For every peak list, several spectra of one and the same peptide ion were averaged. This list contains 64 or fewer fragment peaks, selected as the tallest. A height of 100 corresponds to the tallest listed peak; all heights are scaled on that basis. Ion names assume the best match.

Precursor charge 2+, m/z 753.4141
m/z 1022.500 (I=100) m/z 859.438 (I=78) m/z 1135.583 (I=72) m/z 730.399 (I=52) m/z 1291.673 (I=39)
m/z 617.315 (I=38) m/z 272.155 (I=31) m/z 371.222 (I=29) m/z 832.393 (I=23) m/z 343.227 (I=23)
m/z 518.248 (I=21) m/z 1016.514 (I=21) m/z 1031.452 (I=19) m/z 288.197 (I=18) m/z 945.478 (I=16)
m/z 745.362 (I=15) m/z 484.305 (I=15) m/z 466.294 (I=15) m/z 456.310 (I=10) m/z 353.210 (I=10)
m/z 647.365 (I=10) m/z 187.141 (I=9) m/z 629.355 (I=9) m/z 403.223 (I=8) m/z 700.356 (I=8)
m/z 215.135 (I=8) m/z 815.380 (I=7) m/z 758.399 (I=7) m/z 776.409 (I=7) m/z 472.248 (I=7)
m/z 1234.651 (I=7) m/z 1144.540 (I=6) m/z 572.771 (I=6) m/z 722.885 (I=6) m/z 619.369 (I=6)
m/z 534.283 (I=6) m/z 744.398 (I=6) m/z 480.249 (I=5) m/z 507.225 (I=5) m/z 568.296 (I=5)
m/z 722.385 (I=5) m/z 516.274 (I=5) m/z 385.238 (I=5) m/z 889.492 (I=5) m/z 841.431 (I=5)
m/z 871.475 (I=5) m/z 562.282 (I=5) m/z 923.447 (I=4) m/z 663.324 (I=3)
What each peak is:
- a2, 187.141
- b2, 215.135
- b3, 272.155
- y2, 288.197
- a4, 343.227
- b4-H2O, 353.210
- b4, 371.222
- y3, 403.223
- a5, 456.310
- b5-H2O, 466.294
- b5, 484.305
- y4, 518.248
- y9^2, 568.296
- y5, 617.315
- a6, 619.369
- b6-H2O, 629.355
- b6, 647.365
- y6, 730.399
- p-H2O^2, 744.398
- b7-H2O, 758.399
- b7, 776.409
- y7-H2O, 841.431
- y7, 859.438
- b8-H2O, 871.475
- b8, 889.492
- y8, 1022.500
- y9, 1135.583
- y10, 1234.651
- y11, 1291.673
Ranked matches:
  TIGVLYELVDDIR - 99%
Explained intensity: 78%; Bond coverage: 10 of 12; Residues the ladder does not order: T1-I2, I12-R13

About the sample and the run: organism=Zea mays. Ion dissociation was performed by CID.